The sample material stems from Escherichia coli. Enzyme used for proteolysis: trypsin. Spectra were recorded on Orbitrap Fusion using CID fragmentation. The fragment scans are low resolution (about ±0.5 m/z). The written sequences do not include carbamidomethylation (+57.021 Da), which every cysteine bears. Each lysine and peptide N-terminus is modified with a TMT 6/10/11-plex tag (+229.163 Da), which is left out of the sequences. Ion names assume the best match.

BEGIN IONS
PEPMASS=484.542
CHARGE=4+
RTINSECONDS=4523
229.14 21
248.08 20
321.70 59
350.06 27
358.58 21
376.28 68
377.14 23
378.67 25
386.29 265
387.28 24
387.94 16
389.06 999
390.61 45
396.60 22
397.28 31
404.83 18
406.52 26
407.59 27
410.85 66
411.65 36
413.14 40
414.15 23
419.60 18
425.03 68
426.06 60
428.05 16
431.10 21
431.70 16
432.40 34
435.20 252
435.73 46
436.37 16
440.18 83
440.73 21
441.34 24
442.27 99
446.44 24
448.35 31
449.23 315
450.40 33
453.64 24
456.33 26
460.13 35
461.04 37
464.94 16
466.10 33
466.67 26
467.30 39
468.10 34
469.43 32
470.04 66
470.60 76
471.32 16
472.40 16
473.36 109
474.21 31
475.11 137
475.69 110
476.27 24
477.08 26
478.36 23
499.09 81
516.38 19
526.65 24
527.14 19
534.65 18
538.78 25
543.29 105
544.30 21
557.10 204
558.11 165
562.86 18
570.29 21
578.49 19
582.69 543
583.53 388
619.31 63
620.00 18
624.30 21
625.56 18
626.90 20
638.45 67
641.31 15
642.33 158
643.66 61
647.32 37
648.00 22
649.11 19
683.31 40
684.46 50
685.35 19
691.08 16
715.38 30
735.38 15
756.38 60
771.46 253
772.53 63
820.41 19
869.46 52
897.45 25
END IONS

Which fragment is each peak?
| m/z | ion |
|---|---|
| 376.28 | y1+ +K |
| 442.27 | y6++ |
| 499.09 | y7++ +L |
| 582.69 | y9++ +PA |
| 389.06 | y9+++ |
| 543.29 | b3+ +LAE |
| 642.33 | b4+ +V |
| 771.46 | b5+ +E |
| 386.29 | a2+ or b5++ |
| 377.14 | y1+ M+1 |
| 544.30 | b3+ M+1 |
| 772.53 | b5+ M+1 |

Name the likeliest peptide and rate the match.
LAEVEPALAEVAHK
Conf.: almost certain

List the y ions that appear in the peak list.
y1, y6, y7 and y9.

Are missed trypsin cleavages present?
Zero missed sites.